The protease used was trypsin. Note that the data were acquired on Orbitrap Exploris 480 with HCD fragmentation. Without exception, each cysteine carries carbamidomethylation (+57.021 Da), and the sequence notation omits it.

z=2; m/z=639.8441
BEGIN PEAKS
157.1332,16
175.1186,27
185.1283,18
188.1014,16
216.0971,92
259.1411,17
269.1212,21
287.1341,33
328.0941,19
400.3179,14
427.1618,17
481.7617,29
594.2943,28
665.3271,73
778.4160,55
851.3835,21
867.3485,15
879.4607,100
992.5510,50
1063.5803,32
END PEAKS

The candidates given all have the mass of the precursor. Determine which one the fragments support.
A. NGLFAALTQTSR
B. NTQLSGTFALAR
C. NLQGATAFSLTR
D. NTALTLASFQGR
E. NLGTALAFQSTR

Answer: D, NTALTLASFQGR.

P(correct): 99%
Identified fragments: 157.1332 int. AL-CO, 175.1186 y1, 185.1283 int. AL, 188.1014 a2, 216.0971 b2, 259.1411 a3, 269.1212 b3-H2O, 287.1341 b3, 594.2943 y5, 665.3271 y6, 778.4160 y7, 879.4607 y8, 992.5510 y9, 1063.5803 y10